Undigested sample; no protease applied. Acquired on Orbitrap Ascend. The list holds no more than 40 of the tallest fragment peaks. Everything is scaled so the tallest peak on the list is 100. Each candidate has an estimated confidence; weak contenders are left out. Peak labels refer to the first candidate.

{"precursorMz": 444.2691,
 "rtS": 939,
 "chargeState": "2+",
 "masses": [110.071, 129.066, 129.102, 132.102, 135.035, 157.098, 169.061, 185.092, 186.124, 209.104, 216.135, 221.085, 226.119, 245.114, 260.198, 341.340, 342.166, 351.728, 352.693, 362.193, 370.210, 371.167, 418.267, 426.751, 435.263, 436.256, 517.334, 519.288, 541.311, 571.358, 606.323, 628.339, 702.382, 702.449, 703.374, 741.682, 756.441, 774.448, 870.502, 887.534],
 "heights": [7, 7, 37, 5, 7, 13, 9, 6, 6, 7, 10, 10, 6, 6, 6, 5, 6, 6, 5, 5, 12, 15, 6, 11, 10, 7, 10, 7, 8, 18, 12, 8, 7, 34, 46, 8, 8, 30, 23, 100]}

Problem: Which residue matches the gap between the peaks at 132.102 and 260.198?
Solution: Observed 128.096, residue mass 128.095, matched to lysine (K).

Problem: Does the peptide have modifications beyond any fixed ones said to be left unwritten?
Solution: Modifications to report: none.

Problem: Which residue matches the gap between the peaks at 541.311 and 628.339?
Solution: Observed 87.028, residue mass 87.032, matched to serine (S).

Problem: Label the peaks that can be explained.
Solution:
* 132.102 = y1
* 169.061 = b2-NH3
* 260.198 = y2
* 351.728 = y7^2
* 370.210 = b8-NH3^2
* 418.267 = y4
* 435.263 = parent-H2O^2
* 517.334 = y5
* 541.311 = b6
* 628.339 = b7
* 702.449 = y7
* 756.441 = b8
* 887.534 = parent

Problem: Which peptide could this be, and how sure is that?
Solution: GQGKVASKI
Confidence: almost certain, 99%

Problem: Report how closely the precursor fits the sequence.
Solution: The computed m/z is 444.2691; the error is therefore 0.0 ppm.

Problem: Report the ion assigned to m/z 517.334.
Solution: m/z 517.334 is identified as y5, representing the last 5 residues (VASKI), charge 1+.

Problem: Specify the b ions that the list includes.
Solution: b6, b7 and b8.

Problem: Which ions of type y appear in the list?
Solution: y1, y2, y4, y5 and y7.